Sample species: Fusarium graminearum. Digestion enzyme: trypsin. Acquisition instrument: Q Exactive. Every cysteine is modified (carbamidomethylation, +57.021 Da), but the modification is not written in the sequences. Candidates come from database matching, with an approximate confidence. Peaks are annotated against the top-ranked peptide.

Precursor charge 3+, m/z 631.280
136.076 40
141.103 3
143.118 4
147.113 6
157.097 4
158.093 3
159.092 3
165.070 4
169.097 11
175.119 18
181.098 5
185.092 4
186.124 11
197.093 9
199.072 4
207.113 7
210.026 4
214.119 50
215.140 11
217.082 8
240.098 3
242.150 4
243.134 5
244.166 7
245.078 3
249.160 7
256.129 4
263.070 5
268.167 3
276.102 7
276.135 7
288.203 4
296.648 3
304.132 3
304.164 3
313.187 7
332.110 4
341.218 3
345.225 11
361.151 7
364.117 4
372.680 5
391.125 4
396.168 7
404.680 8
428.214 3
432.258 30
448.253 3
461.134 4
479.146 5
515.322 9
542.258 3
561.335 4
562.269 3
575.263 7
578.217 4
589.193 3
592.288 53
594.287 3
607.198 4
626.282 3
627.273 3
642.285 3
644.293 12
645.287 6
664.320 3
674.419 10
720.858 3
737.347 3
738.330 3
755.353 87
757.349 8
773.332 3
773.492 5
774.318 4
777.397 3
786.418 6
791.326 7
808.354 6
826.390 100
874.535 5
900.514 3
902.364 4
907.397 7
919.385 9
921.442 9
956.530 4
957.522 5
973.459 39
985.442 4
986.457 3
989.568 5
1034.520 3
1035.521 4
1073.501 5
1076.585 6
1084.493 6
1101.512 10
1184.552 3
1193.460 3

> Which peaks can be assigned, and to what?
y1+ +R = 175.12, y2+ +I = 288.20, y3+ +G = 345.23, y4+ +S = 432.26, y5+ +C = 592.29, y5++ = 296.65, y6+ +Y = 755.35, y7+ +A = 826.39, y8+ +F = 973.46, y9+ +Q = 1101.51, b2+ +VN = 214.12, b3+ +V = 313.19, b4+ +D = 428.21, b6+ +TD = 644.29, b7+ +M[Oxidation] = 791.33, b8+ +Q = 919.39, y1-NH3+ = 158.09, y5-NH3+ = 575.26, y6-H2O+ = 737.35, y6-NH3+ = 738.33, y9-NH3+ = 1084.49, y9-H2O++ = 542.26, y10-CH4SO+ = 1184.55, b2-NH3+ = 197.09, b6-H2O+ = 626.28, b8-NH3+ = 902.36, a2+ = 186.12, int DT-H2O = 199.07, int DT = 217.08, int DM[Oxidation] = 263.07, int M[Oxidation]Q = 276.10, int QF = 276.14, int DTD = 332.11, int TDM[Oxidation] = 364.12, int DTDM[Oxidation] = 479.15, imm Y = 136.08

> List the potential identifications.
VNVDTDM[Oxidation]QFAYCSGIR 0.99